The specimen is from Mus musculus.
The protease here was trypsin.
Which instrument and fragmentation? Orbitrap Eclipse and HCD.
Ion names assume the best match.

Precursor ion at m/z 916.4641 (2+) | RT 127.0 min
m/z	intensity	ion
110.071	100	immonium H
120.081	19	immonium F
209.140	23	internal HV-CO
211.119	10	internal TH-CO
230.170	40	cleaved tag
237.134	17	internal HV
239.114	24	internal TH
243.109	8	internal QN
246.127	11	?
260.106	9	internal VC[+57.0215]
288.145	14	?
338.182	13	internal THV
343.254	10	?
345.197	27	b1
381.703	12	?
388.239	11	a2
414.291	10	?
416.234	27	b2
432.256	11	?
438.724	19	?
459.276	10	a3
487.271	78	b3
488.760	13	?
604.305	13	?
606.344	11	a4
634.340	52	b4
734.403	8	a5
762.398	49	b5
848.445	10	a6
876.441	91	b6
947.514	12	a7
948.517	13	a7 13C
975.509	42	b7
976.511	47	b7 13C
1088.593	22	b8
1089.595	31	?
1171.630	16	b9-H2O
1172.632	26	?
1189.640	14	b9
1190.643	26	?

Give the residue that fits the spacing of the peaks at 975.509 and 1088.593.
Here the gap is 113.084, a match for leucine or isoleucine (L/I) with its residue mass of 113.084.

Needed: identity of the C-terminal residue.
That is aspartate (D).

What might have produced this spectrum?
* [+229.1629]-DAAFQNVLTHVC[+57.0215]LD	very strong, 99%

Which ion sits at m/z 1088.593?
The ion observed at m/z 1088.593 is b8. It represents the first 8 residues (DAAFQNVL), charge 1+.